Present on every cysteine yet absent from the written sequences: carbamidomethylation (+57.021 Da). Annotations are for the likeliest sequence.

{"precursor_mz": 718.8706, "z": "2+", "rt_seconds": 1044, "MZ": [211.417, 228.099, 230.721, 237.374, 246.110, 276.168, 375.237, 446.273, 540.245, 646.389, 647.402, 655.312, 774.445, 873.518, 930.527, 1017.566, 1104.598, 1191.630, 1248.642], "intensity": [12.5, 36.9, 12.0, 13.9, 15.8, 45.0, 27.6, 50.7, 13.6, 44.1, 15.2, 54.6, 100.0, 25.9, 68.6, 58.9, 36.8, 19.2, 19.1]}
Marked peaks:
ion	m/z
y2 +TR	276.168
y3 +V	375.237
y4 +A	446.273
y5 +K[Lactyl]	646.389
y6 +Q	774.445
y7 +V	873.518
y8 +G	930.527
y9 +S	1017.566
y10 +S	1104.598
y11 +S	1191.630
y12 +G	1248.642
b3 +STG	246.110
b3-H2O	228.099
Top hit: STGSSSGVQK[Lactyl]AVTR [90%]
Mods: lactylation on K10; Precursor error: -0.0 ppm; Matched intensity: 82%; Bonds covered: 11 of 13; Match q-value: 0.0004; Protein: DNA polymerase kappa (POLK, Q9UBT6); Position in protein: 827-840; Precursor neutral mass: 1435.727 Da

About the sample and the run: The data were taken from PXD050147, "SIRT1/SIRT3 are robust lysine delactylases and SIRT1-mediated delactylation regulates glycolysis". The origin of the sample is Homo sapiens. Recorded for this sample: strain: HepG2; material: cells; health: hepatoblastoma; genotype: SIRT1 knockout; extract: lysine lactylation peptide enrichment (pan anti-Kla). Digestion of the proteins employed trypsin. For these measurements the instrument was Q Exactive HF and fragmentation was done by HCD.